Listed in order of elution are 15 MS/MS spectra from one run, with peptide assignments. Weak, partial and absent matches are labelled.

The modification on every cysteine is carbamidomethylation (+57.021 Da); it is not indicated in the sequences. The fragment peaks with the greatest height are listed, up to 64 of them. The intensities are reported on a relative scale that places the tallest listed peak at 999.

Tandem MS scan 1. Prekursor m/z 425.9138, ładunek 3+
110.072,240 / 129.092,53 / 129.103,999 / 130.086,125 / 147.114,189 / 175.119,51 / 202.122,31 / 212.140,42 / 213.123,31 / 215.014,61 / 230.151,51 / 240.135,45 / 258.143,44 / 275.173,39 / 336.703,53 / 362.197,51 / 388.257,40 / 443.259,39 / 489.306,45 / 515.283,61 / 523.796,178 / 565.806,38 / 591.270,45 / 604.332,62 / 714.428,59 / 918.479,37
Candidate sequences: not identified

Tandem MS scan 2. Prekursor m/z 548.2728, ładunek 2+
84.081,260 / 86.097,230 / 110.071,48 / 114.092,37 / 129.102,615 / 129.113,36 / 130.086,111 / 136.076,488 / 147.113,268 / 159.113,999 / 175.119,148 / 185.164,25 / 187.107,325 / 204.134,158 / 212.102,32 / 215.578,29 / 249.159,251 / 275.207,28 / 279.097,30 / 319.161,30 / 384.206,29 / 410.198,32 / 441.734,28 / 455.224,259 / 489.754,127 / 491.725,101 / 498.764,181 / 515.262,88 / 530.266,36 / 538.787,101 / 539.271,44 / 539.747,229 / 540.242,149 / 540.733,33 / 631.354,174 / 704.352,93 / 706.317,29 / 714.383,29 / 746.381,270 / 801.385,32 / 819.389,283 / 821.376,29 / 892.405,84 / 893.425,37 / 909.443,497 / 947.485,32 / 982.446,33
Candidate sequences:
  SVYDANNGKK, 75%
  something else, 25%
Ions assigned: 84.081 -> imm(K-NH3) | 129.102 -> y1-H2O | 130.086 -> y1-NH3 | 136.076 -> imm(Y) | 147.113 -> y1 | 159.113 -> a2 | 187.107 -> b2 | 275.207 -> y2 | 279.097 -> YD internal | 455.224 -> y8²⁺ | 539.271 -> precursor-H2O²⁺ | 631.354 -> y6 | 746.381 -> y7 | 892.405 -> y8-NH3 | 909.443 -> y8

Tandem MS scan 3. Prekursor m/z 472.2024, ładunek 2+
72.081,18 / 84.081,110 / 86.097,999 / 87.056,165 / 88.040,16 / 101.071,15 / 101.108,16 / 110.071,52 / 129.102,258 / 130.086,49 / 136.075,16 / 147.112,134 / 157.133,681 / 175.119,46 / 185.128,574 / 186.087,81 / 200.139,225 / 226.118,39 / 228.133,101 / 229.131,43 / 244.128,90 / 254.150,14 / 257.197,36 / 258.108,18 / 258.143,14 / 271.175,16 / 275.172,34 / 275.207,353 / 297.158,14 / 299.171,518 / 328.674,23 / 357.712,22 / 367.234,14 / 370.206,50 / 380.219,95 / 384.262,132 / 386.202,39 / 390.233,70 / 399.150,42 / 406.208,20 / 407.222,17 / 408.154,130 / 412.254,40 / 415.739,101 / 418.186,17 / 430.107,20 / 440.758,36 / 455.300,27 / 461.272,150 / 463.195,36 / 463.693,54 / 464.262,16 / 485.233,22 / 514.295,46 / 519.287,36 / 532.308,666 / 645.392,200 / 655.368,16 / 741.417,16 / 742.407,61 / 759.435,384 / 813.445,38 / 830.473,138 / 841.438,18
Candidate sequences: unknown
Some peaks fit a peptide that may have been co-isolated: LANIAADKK (2+, m/z 472.28): 147.112 -> y1 | 185.128 -> b2 | 275.207 -> y2 | 299.171 -> b3 | 390.233 -> y3 | 412.254 -> b4 | 461.272 -> y4 | 532.308 -> y5 | 645.392 -> y6 | 759.435 -> y7 | 830.473 -> y8

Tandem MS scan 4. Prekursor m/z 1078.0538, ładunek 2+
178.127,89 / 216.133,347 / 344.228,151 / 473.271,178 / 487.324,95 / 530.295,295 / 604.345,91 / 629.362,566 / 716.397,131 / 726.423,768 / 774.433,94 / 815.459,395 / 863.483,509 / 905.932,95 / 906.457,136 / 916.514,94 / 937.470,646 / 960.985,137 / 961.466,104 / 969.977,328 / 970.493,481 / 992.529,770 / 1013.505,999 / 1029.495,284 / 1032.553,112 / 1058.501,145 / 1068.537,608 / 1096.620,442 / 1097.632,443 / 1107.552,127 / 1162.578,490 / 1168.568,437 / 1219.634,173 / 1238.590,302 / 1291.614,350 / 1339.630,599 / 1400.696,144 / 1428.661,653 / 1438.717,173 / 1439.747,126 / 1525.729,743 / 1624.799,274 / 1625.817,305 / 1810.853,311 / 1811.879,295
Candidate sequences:
  LGFKENM[Oxidation]VIDPHLDQLNR, 60%
  something else, 40%
Ions assigned: 530.295 -> y4 | 992.529 -> y8 | 1107.552 -> y9 | 1625.817 -> b14

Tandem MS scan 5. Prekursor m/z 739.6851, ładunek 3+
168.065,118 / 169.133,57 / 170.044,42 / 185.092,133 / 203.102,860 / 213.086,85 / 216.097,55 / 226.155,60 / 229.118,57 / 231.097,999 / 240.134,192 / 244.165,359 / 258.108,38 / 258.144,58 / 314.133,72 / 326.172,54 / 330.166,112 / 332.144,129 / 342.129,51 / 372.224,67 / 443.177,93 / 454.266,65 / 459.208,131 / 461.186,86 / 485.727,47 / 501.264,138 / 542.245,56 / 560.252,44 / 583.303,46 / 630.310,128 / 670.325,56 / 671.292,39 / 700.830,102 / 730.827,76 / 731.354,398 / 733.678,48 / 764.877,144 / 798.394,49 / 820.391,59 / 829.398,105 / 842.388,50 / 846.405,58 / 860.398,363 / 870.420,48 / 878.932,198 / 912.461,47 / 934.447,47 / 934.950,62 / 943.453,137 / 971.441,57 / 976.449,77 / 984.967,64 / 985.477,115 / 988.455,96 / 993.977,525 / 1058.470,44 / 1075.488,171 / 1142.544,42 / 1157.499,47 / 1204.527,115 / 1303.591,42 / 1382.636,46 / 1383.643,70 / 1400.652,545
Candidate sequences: no reliable match

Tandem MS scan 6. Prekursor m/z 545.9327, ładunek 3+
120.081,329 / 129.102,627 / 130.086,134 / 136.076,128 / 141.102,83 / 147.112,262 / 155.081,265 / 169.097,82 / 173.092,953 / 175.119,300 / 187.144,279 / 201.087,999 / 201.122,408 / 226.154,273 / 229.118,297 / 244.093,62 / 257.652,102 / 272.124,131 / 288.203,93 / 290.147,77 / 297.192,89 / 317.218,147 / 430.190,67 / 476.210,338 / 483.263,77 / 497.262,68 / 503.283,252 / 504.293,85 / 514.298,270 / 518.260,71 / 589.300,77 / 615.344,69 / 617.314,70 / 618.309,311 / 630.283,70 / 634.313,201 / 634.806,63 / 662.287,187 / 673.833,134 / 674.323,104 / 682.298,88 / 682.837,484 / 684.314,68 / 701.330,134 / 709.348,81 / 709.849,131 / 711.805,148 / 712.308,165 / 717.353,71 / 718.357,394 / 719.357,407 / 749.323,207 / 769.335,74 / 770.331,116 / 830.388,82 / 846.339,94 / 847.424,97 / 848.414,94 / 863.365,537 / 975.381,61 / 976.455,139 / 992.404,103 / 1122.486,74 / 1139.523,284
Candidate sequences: not identified

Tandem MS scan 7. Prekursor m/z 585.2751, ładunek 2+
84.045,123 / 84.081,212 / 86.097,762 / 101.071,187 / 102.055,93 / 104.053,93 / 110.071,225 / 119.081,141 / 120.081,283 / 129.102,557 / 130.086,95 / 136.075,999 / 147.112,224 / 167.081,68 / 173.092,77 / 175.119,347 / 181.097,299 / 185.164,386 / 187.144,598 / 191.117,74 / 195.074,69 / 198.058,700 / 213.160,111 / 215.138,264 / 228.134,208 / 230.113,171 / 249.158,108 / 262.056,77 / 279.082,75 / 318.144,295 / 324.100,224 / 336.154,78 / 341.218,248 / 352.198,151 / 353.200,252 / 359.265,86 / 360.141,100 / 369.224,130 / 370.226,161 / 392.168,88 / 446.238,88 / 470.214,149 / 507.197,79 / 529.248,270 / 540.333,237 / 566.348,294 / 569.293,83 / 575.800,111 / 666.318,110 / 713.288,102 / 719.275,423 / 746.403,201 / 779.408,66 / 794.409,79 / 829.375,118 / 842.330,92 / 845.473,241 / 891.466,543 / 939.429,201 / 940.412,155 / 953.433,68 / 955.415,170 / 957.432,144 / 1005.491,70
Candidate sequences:
  TIIEYCENK, 60%
  something else, 40%
Ions assigned: 84.045 -> imm(E-H2O) | 84.081 -> imm(K-NH3) | 86.097 -> imm(L/I) | 102.055 -> imm(E) | 129.102 -> y1-H2O | 130.086 -> y1-NH3 | 136.075 -> imm(Y) | 147.112 -> y1 | 187.144 -> a2 | 215.138 -> b2 | 713.288 -> y5 | 842.330 -> y6 | 955.415 -> y7
Likely interfering peptide: ATYLPDDCGR (2+, m/z 584.26): 173.092 -> b2 | 175.119 -> y1 | 336.154 -> b3 | 392.168 -> y3 | 507.197 -> y4 | 719.275 -> y6

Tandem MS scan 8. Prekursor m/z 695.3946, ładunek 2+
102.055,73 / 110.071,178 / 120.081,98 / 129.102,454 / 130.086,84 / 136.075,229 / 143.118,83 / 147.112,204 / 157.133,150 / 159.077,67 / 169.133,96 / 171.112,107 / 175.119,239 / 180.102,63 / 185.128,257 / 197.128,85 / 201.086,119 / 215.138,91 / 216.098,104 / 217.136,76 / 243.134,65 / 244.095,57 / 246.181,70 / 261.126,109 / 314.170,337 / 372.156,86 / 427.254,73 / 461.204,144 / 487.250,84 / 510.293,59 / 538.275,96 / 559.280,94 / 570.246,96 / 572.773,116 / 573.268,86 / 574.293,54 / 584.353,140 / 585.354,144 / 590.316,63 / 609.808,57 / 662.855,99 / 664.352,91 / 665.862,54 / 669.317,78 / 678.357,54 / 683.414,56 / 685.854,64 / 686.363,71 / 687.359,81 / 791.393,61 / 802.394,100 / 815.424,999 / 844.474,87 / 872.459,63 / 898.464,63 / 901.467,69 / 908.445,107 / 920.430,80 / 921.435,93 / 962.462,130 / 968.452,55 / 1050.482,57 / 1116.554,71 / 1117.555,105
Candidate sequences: no confident match
Some peaks fit a peptide that may have been co-isolated: IAELM[Oxidation]PGASGAEVK (2+, m/z 694.86): 147.112 -> y1 | 185.128 -> b2 | 246.181 -> y2 | 314.170 -> b3 | 427.254 -> b4 | 574.293 -> b5 | 590.316 -> y6 | 815.424 -> y9 | 962.462 -> y10

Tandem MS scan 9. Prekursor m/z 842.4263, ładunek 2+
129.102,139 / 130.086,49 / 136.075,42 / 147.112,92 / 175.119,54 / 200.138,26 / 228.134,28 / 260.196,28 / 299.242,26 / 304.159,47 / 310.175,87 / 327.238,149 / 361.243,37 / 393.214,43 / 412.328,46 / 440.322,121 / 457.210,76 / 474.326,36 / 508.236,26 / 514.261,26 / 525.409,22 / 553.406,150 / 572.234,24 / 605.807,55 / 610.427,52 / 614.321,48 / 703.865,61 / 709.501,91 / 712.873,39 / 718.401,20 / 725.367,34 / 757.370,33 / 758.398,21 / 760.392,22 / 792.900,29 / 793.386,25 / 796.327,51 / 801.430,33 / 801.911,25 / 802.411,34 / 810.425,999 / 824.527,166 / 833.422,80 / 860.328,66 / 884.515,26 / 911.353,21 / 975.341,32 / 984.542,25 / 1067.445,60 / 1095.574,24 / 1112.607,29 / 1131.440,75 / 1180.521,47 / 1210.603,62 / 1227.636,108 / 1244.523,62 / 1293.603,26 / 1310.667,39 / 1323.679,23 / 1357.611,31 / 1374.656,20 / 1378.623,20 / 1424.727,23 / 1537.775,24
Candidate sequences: unassigned

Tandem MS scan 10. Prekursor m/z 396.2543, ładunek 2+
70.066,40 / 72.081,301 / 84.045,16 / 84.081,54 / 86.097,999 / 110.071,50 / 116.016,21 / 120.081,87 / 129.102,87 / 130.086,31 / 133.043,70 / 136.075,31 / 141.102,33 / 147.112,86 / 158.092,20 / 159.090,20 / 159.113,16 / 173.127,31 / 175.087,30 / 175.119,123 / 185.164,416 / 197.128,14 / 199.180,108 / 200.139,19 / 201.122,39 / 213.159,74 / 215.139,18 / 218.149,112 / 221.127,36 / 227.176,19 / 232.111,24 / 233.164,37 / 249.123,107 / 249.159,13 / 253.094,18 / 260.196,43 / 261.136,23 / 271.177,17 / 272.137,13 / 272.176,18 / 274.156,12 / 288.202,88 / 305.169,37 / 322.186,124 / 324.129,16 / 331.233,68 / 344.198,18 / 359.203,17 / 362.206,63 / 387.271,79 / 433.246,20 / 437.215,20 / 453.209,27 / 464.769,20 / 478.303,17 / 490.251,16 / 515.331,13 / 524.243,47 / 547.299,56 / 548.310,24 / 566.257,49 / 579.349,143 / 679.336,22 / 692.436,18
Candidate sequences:
  LLSFLAK, 70%
  ILSLFAK, 10%
  something else, 20%
Ions assigned for the first candidate: 84.081 -> imm(K-NH3) | 86.097 -> imm(L/I) | 120.081 -> imm(F) | 129.102 -> y1-H2O | 130.086 -> y1-NH3 | 147.112 -> y1 | 199.180 -> a2 | 200.139 -> y2-H2O | 201.122 -> y2-NH3 | 218.149 -> y2 | 227.176 -> b2 | 331.233 -> y3 | 478.303 -> y4 | 548.310 -> y5-NH3

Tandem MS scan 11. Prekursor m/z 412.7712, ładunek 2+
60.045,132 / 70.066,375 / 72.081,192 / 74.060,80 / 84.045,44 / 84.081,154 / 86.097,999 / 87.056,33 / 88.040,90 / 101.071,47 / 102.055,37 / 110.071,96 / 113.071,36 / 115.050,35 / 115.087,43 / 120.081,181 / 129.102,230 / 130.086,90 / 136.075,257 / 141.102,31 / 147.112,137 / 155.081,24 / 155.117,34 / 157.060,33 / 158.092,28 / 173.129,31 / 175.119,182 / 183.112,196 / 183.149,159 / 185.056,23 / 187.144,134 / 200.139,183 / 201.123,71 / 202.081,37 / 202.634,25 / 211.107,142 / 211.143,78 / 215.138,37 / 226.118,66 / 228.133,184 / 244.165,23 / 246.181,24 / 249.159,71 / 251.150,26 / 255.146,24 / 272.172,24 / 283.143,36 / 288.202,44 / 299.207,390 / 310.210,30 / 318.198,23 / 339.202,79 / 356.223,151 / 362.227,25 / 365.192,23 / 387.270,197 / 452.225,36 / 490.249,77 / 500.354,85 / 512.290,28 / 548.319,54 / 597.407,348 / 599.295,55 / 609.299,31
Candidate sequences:
  LNPIVLR, 75%
  LNPLVLR, 15%
Ions assigned for the first candidate: 70.066 -> imm(P) | 72.081 -> imm(V) | 86.097 -> imm(L/I) | 87.056 -> imm(N) | 158.092 -> y1-NH3 | 175.119 -> y1 | 183.149 -> PI-CO internal | 200.139 -> a2 | 211.107 -> b2-NH3 | 211.143 -> PI internal | 228.133 -> b2 | 288.202 -> y2 | 299.207 -> y5²⁺ | 310.210 -> PIV internal | 387.270 -> y3 | 500.354 -> y4 | 597.407 -> y5

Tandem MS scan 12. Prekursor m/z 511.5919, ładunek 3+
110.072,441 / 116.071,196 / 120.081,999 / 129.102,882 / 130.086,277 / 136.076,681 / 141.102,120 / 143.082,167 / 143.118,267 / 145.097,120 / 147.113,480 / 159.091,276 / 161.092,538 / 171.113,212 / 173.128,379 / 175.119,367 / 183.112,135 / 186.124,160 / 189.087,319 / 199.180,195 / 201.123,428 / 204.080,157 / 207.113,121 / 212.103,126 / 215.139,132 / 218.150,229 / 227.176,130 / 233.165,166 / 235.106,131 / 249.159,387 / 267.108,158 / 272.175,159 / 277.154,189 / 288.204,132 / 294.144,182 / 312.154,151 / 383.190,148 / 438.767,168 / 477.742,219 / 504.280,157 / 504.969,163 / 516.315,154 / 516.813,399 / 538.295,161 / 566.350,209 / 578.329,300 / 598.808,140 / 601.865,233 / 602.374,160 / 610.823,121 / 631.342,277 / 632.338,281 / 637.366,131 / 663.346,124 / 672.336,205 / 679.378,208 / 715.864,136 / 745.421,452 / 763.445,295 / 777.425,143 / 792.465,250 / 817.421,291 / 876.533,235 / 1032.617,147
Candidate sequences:
  LNGQSSPAKSSEEAK, 40%
  something else, 60%
Ions assigned: 129.102 -> y1-H2O | 130.086 -> y1-NH3 | 147.113 -> y1 | 201.123 -> y2-NH3 | 218.150 -> y2

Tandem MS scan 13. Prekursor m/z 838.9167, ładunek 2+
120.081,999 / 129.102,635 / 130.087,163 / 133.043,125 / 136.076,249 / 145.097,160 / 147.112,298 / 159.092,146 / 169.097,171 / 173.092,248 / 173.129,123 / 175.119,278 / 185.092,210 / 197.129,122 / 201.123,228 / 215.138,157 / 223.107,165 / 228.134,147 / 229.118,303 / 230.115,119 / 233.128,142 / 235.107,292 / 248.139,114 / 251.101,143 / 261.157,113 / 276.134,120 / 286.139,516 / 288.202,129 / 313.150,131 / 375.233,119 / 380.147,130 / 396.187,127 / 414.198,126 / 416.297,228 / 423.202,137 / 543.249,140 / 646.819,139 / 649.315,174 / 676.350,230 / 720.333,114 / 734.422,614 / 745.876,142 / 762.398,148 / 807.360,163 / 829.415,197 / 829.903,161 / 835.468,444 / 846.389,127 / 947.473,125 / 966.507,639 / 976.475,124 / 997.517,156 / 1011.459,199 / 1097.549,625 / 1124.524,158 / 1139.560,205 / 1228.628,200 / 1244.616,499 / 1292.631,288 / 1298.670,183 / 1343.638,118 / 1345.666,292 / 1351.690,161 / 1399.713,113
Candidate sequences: not identified

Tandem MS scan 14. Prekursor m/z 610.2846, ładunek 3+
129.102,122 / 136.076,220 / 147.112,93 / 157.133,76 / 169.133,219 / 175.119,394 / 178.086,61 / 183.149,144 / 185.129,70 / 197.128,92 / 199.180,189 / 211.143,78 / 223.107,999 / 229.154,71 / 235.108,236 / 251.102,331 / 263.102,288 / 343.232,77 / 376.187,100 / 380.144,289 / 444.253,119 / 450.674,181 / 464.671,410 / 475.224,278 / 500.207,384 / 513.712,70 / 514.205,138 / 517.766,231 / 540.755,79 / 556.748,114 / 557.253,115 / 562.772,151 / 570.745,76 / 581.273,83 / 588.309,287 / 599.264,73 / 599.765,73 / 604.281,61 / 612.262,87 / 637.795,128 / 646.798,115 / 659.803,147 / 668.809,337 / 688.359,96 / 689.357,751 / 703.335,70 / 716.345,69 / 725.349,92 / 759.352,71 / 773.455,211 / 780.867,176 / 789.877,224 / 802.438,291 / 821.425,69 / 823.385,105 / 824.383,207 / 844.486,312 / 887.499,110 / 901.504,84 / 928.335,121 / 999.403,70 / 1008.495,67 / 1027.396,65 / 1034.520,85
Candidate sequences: not identified

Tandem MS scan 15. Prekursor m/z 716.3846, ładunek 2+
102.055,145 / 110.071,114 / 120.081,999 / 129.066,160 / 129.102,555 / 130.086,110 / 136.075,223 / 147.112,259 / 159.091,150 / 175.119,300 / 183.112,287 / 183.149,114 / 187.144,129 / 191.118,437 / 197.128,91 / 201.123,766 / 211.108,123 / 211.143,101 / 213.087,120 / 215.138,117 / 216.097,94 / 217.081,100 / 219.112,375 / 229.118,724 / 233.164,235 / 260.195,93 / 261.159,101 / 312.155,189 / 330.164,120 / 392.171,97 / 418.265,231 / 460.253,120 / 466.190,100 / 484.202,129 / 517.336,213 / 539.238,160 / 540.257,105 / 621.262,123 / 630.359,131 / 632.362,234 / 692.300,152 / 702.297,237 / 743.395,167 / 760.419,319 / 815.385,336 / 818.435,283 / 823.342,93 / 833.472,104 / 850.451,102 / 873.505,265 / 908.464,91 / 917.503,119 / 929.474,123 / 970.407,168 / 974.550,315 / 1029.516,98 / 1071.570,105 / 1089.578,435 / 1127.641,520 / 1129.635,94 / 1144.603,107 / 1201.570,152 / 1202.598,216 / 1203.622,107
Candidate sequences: unidentified
Some peaks fit a peptide that may have been co-isolated: AFLDGSNWKPIVTSGISTPR (3+, m/z 716.05): 175.119 -> y1 | 219.112 -> b2 | 460.253 -> y4 | 630.359 -> y6 | 818.435 -> y8 | 917.503 -> y9 | 1127.641 -> y11

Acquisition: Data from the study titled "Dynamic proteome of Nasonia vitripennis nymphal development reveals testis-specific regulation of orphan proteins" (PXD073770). Sample from Nasonia vitripennis. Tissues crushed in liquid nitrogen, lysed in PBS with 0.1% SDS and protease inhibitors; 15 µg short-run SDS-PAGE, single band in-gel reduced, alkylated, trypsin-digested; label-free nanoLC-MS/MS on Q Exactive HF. Enzyme: trypsin. Spectra from Q Exactive HF.